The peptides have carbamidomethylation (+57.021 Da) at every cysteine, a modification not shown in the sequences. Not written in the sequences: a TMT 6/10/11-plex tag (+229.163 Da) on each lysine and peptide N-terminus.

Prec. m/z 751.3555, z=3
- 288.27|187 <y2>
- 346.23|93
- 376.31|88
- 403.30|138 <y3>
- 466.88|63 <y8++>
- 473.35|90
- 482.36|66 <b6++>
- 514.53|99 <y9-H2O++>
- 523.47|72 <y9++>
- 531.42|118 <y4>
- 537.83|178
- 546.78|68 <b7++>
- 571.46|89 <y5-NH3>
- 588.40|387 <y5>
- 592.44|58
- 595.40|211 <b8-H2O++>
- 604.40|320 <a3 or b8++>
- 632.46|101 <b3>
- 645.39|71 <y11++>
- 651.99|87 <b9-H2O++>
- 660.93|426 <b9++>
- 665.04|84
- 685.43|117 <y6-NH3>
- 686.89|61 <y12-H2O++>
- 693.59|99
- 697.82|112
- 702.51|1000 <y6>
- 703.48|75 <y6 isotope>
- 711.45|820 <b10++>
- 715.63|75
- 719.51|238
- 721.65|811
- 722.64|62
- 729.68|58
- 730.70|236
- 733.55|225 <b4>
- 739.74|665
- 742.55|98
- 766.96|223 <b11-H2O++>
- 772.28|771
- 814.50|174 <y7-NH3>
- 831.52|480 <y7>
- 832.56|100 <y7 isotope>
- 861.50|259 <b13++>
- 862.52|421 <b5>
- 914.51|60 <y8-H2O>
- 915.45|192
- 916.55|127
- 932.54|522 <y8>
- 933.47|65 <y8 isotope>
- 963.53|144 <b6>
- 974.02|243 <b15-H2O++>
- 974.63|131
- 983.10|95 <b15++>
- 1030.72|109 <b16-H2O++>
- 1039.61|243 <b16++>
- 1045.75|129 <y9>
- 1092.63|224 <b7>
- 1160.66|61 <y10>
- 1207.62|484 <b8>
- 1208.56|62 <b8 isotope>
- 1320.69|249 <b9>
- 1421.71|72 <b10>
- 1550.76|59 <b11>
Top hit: TWDTETEDLTENGQDLR
Estimated probability: 0.99
Not ruled out: n/a
Monoisotopic mass: 2251.0443 Da
Explained intensity: 69%
Backbone bonds with an ion: 14 of 16
From protein: MHC class I polypeptide-related sequence B (MICB, Q29980)
Position in protein: 81-97
Observed mass: 2251.045 Da
Order taken from the database: T1-D3

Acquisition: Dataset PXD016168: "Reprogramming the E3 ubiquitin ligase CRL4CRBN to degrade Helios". The analysed material came from Homo sapiens. Protein cleavage by trypsin. The measurements used Orbitrap Fusion Lumos as the mass spectrometer and CID for fragmentation. Fragments were measured at unit resolution, so match them within 0.5 m/z.